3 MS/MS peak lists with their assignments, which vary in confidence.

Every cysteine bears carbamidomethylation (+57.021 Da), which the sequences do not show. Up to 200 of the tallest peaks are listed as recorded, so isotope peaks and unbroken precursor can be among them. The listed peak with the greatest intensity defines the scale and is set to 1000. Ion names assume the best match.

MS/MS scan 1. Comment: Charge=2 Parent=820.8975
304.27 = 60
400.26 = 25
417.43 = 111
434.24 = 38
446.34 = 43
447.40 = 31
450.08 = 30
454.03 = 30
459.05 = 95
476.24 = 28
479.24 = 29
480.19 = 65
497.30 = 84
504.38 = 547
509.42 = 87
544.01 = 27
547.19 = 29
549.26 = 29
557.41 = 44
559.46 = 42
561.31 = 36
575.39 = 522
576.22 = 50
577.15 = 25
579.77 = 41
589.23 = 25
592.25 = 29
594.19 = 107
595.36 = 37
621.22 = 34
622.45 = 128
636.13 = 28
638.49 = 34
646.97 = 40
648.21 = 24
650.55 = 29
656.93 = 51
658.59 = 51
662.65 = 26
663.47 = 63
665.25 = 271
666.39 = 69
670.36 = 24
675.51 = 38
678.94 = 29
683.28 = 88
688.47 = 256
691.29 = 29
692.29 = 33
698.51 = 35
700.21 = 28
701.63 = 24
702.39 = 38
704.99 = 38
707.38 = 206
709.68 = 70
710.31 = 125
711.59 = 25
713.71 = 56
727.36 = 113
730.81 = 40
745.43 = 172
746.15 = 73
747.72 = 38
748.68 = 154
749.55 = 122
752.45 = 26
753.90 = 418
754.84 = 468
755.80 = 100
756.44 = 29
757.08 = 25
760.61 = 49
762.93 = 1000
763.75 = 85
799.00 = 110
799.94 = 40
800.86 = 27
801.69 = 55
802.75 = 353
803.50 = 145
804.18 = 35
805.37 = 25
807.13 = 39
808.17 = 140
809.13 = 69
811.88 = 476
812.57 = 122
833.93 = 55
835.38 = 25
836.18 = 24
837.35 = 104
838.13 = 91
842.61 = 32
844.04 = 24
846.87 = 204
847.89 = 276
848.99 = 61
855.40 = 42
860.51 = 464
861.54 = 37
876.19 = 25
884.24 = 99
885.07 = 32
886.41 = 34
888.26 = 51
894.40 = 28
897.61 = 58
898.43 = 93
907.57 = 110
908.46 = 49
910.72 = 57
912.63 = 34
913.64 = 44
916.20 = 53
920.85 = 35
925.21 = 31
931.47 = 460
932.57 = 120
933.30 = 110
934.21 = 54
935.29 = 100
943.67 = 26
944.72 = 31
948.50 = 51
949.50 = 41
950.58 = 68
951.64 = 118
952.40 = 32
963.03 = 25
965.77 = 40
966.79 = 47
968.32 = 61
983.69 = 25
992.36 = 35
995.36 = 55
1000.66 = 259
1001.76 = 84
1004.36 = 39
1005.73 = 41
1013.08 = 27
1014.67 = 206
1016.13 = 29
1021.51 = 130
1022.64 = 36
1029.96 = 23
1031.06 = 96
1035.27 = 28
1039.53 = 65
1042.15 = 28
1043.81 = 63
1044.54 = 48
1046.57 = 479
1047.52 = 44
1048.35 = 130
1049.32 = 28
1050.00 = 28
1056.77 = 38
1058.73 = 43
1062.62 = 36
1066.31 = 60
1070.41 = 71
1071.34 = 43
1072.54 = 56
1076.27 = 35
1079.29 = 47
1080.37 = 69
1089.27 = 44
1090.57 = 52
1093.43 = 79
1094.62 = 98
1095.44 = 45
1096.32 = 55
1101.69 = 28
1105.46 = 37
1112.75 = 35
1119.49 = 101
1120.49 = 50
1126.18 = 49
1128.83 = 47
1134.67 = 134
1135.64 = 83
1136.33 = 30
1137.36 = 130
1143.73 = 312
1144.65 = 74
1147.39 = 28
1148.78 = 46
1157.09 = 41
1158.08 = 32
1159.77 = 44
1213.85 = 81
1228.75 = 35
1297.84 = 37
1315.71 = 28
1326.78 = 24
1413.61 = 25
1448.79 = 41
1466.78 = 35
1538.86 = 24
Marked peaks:
304.27 y2
504.38 y4
575.39 y5
688.47 y6
860.51 y8
931.47 y9
1046.57 y10
707.38 y13^2+
710.31 b6
1466.78 b14
400.26 y3-NH3
670.36 y6-H2O
1315.71 y13-H3PO4
497.30 b5-H3PO4
692.29 b6-H2O
683.28 b7-H3PO4
835.38 b8-NH3
855.40 b9-H3PO4
1039.53 b11-H3PO4
1119.49 b11-H2O
811.88 precursor-H2O^2+
576.22 y5 isotope
861.54 y8 isotope
932.57 y9 isotope
1047.52 y10 isotope
Best candidate: LNS[+79.9663]SLDAATLASLER
Posterior probability: 50%
Other candidates: LNSS[+79.9663]LDAATLASLER, probability 45%
Measured neutral mass: 1639.780 Da

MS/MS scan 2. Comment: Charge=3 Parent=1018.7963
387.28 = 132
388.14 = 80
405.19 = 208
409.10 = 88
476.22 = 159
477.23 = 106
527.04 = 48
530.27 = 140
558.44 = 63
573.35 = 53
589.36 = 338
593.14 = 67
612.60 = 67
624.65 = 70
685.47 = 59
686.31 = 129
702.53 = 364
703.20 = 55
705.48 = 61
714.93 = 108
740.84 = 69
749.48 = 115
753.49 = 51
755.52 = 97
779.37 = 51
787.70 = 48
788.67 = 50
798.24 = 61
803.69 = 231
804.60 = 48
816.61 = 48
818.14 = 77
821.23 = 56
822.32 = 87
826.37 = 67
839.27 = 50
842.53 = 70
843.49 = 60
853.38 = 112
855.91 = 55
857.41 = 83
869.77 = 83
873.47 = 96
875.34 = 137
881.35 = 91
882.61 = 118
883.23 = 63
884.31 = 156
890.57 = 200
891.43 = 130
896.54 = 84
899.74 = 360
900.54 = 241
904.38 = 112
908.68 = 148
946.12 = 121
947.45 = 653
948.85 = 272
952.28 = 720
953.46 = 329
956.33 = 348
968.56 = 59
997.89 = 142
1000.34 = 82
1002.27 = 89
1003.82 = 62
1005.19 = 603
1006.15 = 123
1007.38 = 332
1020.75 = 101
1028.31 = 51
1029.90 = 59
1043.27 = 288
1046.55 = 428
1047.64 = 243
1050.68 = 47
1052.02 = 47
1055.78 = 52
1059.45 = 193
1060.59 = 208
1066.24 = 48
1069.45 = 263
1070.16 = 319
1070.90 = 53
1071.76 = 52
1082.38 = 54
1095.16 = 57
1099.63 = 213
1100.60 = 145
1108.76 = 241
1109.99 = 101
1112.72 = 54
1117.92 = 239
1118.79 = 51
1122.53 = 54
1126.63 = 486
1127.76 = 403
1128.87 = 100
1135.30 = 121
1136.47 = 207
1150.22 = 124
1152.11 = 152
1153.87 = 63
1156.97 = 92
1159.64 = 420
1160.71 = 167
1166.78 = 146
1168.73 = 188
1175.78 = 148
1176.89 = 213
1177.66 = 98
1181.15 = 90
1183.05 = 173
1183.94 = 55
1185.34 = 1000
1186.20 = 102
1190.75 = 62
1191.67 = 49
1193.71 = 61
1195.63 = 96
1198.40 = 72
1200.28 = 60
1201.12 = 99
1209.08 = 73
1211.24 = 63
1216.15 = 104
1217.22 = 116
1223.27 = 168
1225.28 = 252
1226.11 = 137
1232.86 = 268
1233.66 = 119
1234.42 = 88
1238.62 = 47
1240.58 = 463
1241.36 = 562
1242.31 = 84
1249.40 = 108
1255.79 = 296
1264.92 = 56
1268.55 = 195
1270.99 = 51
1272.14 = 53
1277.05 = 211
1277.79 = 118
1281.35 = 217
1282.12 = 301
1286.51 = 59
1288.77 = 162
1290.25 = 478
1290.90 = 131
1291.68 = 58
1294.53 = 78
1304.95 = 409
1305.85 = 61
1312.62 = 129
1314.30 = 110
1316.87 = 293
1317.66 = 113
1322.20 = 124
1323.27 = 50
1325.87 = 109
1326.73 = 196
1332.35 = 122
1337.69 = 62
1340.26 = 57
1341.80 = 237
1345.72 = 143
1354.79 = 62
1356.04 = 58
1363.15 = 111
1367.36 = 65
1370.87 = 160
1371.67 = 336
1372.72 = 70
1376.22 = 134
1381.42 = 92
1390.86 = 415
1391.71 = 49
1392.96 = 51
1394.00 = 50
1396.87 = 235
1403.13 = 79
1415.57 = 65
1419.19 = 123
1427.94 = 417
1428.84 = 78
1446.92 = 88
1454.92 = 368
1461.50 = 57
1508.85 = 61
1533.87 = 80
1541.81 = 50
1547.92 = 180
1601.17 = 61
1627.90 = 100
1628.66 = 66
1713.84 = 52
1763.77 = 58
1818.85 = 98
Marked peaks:
405.19 y3
476.22 y4
589.36 y5
702.53 y6
1046.55 y9
1159.64 y10
1288.77 y11
1043.27 y18^2+
1099.63 y19^2+
1185.34 y21^2+
1249.40 y22^2+
1427.94 y25^2+
952.28 y25^3+
558.44 b5
686.31 b6
857.41 b8
1312.62 b12
826.37 b15^2+
1005.19 b18^2+
1069.45 b19^2+
1290.25 b23^2+
1325.87 b24^2+
1454.92 b26^2+
685.47 y6-NH3
1050.68 y19-H3PO4^2+
1200.28 y22-H3PO4^2+
1238.62 b11-NH3
899.74 b17-H3PO4^2+
1060.59 b19-H2O^2+
1241.36 b23-H3PO4^2+
1126.63 b10 or b20^2+
1047.64 y9 isotope
1160.71 y10 isotope
Best candidate: SLLDEQGNLREGDS[+79.9663]GDELENTLLAEEK
Posterior probability: 98%
Calculated mass: 3053.3714 Da
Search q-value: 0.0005
Measured neutral mass: 3053.367 Da

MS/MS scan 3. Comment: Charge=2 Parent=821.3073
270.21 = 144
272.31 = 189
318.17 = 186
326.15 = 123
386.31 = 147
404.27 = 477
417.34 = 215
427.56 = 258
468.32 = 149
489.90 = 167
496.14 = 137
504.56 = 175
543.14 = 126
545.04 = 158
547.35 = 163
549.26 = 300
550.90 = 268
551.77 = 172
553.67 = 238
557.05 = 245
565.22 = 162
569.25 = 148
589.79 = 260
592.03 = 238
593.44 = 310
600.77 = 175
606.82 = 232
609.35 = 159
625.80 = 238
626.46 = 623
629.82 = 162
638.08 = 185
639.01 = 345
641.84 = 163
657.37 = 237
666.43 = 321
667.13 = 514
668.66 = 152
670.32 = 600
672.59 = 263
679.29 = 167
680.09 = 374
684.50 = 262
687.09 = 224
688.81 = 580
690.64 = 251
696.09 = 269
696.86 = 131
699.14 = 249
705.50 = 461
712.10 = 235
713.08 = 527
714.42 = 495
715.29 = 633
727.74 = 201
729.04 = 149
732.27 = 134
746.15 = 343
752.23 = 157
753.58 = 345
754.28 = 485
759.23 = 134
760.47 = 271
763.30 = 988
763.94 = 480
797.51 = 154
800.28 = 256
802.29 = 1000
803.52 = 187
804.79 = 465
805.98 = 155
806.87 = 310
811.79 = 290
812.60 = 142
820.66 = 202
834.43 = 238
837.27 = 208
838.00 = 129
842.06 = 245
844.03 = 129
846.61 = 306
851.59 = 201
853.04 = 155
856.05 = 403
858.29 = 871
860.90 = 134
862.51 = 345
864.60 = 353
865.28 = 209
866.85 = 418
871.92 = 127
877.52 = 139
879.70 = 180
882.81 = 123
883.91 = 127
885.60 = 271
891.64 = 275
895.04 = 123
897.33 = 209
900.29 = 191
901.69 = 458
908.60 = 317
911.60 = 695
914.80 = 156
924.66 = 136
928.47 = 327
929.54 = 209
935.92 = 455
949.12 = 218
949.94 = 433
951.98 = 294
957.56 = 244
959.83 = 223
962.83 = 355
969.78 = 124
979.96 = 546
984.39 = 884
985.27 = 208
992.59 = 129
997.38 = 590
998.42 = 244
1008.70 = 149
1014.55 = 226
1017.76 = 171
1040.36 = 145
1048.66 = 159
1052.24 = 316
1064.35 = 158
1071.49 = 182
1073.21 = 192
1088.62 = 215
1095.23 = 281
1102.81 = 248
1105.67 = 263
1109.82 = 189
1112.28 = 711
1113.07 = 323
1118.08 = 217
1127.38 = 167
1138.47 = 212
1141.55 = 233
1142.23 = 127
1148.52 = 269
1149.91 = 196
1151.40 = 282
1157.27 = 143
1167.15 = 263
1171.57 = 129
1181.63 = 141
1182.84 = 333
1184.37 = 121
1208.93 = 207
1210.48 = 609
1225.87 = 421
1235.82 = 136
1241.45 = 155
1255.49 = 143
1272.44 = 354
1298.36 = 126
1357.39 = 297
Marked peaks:
272.31 y2
496.14 y4
667.13 y7
928.47 y10
1210.48 y12
547.35 b6
714.42 b7
569.25 y7-H3PO4
626.46 y8-H3PO4
997.38 y11-H3PO4
877.52 b10-H3PO4
1071.49 b12-H2O
1272.44 b15-H3PO4
929.54 y10 isotope
998.42 y11-H3PO4 isotope
Best candidate: GGFGLDS[+79.9663]GFGGGGGS[+79.9663]PR
Posterior probability: 99%
Calculated mass: 1640.6022 Da
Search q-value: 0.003
Measured neutral mass: 1640.600 Da

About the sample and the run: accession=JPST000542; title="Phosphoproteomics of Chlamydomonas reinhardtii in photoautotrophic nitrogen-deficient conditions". The proteins underwent trypsin digestion. Spectrometer: LTQ Orbitrap. Fragments were measured at unit resolution, so match them within 0.5 m/z.